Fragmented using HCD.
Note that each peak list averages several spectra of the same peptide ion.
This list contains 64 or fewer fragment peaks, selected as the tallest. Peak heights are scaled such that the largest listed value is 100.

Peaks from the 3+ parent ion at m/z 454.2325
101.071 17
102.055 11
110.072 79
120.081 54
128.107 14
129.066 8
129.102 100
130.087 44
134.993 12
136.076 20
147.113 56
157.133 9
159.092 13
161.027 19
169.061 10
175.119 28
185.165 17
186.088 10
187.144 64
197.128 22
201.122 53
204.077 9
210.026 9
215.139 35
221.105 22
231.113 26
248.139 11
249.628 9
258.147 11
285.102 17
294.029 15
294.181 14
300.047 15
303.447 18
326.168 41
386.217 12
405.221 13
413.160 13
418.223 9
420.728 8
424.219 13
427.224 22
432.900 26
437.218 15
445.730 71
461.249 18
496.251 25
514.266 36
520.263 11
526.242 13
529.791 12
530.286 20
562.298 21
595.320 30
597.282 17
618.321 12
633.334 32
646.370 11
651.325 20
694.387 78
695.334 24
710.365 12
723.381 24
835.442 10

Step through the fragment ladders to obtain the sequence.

The precursor, m/z 454.2325 with charge state 3+, has neutral mass 1359.676 Da.

y ladder, starting at 19.018 for water plus a proton, read from the C-terminus:
y1 147.113: +128.095 = K
y2 294.181: +147.068 = F
y4 514.266: +220.085 = a gap, perhaps G + Y
y5 651.325: +137.059 = H
y7 835.442: +184.117 = a gap, perhaps A + L/I
Taking the last y ion from MH+ leaves 525.24 = a gap of unknown composition

Starting from a proton (1.007), the b series reads from the N-terminus:
b2 285.102: +284.095 = a gap, perhaps H + M(+15.99)
b3 413.160: +128.058 = Q
b4 526.242: +113.082 = L/I
b5 597.282: +71.040 = A
b6 710.365: +113.083 = L/I

These steps get as far as [284.095]QLALH[220.085]FK, leaving the gaps open. Read L as L or I.

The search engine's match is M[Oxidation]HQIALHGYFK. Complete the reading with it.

284.095: M[Oxidation]H, 284.094 by calculation
220.085: GY, 220.085 by calculation
The peptide's calculated mass is 1359.676 Da.

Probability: 0.99
What each peak is:
| m/z | ion |
|---|---|
| 129.102 | y1-H2O |
| 110.072 | imm H |
| 147.113 | y1 |
| 120.081 | imm F |
| 130.087 | y1-NH3 |
| 326.168 | y5 2+ |
| 514.266 | y4 |
| 432.900 | precursor-CH4SO 3+ |
| 496.251 | y4-H2O |
| 221.105 | b2-CH4SO |
| 530.286 | y9-NH3 2+ |
| 651.325 | y5 |
| 136.076 | imm Y |
| 597.282 | b5 |
| 285.102 | b2 |
| 101.071 | imm Q |
| 294.181 | y2 |
| 413.160 | b3 |
| 405.221 | y10 3+ |
| 424.219 | b7 2+ |
| 526.242 | b4 |
| 710.365 | b6 |
| 646.370 | b6-CH4SO |
| 835.442 | y7 |
| 418.223 | y7 2+ |